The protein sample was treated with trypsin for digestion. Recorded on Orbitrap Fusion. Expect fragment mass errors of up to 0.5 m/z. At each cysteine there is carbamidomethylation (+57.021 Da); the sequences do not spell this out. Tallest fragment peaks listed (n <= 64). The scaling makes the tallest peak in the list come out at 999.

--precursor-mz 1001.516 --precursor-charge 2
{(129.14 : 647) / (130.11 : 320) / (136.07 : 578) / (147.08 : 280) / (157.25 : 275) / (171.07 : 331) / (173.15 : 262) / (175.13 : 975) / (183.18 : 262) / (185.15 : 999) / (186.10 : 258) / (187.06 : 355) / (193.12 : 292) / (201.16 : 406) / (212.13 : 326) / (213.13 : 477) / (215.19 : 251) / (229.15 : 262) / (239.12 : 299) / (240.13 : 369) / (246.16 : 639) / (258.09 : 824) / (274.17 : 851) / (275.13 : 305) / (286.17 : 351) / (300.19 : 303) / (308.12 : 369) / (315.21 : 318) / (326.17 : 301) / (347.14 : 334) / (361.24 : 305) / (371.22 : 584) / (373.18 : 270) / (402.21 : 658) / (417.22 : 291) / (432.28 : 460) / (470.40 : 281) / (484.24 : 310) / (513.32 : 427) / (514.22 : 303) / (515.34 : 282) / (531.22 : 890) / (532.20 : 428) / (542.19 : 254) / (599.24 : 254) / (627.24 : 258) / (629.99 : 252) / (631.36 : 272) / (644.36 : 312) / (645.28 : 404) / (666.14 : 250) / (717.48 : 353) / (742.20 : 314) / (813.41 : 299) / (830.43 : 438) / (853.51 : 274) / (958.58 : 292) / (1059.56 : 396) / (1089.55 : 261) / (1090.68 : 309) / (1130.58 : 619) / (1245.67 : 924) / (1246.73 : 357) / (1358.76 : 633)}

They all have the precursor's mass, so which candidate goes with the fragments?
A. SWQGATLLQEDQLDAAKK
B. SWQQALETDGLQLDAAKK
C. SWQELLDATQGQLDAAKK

C, sequence SWQELLDATQGQLDAAKK.

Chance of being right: 99%
Identified fragments: y1-H2O (129.14), y1 (147.08), a2 (246.16), b2 (274.17), b3 (402.21), y4 (417.22), b4 (531.22), b5-NH3 (627.24), b5 (644.36), y6 (645.28), y8-NH3 (813.41), y8 (830.43), y9 (958.58), y10 (1059.56), y11 (1130.58), y12 (1245.67), y12 M+1 (1246.73), y13 (1358.76)